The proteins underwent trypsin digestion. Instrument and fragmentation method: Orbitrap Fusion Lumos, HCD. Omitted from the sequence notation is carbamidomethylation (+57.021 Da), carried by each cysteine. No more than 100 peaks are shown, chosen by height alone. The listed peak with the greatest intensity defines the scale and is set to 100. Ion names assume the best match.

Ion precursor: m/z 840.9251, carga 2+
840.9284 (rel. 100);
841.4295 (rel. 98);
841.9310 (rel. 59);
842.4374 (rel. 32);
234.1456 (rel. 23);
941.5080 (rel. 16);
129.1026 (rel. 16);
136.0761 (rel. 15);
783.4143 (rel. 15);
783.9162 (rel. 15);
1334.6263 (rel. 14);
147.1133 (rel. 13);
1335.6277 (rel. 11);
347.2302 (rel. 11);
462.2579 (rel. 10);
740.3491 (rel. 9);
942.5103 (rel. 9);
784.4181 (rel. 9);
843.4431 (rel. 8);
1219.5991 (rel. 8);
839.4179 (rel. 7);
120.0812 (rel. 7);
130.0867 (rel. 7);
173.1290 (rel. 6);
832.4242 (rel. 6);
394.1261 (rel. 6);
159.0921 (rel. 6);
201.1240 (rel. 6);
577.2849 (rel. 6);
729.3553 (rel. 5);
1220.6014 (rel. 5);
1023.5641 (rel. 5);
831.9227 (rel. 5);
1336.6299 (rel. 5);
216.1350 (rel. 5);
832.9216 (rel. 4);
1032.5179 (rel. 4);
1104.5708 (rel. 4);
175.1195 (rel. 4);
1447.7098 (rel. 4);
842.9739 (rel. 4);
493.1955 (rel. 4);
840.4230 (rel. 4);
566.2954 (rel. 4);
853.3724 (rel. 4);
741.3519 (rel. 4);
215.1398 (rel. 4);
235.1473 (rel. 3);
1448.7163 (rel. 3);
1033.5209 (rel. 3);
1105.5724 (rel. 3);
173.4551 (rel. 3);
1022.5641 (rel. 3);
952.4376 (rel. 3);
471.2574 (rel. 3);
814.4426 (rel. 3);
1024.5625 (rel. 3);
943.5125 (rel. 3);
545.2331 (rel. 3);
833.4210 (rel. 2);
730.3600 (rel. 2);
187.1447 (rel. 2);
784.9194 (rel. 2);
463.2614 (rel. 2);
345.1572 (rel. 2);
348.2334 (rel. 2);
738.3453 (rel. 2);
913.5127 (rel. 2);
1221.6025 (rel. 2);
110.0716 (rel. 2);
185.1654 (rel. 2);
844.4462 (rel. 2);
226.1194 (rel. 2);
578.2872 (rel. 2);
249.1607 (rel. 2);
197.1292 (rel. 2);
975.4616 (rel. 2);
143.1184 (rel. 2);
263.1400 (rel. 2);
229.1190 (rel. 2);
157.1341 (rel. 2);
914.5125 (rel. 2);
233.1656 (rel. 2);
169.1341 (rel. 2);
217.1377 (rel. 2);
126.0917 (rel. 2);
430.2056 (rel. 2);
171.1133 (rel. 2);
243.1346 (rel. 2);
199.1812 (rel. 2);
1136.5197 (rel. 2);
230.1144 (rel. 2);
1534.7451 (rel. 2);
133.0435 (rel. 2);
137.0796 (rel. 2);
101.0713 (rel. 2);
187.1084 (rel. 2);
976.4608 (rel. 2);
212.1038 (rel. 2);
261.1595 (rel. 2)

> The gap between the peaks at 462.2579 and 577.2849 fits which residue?
Gap 115.0270: aspartate (D), residue mass 115.0269.

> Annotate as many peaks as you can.
147.1133 (y1 +K); 234.1456 (y2 +S); 347.2302 (y3 +L); 462.2579 (y4 +D); 577.2849 (y5 +D); 740.3491 (y6 +Y); 783.4143 (y14^2+); 430.2056 (b4); 545.2331 (b5 +D); 729.3553 (b7 +AL); 941.5080 (b9 +IV); 471.2574 (b9^2+); 1104.5708 (b10 +Y); 1219.5991 (b11 +D); 1334.6263 (b12 +D); 1447.7098 (b13 +L); 1534.7451 (b14 +S); 129.1026 (y1-H2O); 130.0867 (y1-NH3); 216.1350 (y2-H2O); 913.5127 (a9); 831.9227 (prec-H2O^2+); 840.9284 (prec^2+); 173.1290 (internal LS-CO); 201.1240 (internal LS); 229.1190 (internal DL); 263.1400 (internal VY); 394.1261 (internal YDD); 493.1955 (internal VYDD); 136.0761 (immonium Y); 137.0796 (immonium Y isotope); 235.1473 (y2 isotope); 348.2334 (y3 isotope); 463.2614 (y4 isotope); 578.2872 (y5 isotope); 730.3600 (b7 isotope); 741.3519 (y6 isotope); 783.9162 (y14^2+ isotope); 784.4181 (y14^2+ 2nd isotope); 784.9194 (y14^2+ 3rd isotope); 832.4242 (prec-H2O^2+ isotope); 832.9216 (prec-H2O^2+ 2nd isotope); 833.4210 (prec-H2O^2+ 3rd isotope); 841.4295 (prec^2+ isotope); 841.9310 (prec^2+ 2nd isotope); 842.4374 (prec^2+ 3rd isotope); 914.5125 (a9 isotope); 942.5103 (b9 isotope); 943.5125 (b9 2nd isotope); 1105.5724 (b10 isotope); 1220.6014 (b11 isotope); 1221.6025 (b11 2nd isotope); 1335.6277 (b12 isotope); 1336.6299 (b12 2nd isotope); 1448.7163 (b13 isotope)

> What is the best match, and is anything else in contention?
DTGRDALIVYDDLSK
Reliability: confident, 99%
Not ruled out: none in contention

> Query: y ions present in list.
y1, y2, y3, y4, y5, y6 and y14.

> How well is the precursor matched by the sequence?
The mass error is -0.6 ppm, as the calculated m/z is 840.9256.

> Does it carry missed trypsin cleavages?
The chain stayed uncut after R4, which makes 1.

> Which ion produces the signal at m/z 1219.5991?
For m/z 1219.5991, the assignment is b11: the first 11 residues (DTGRDALIVYD), charge 1+.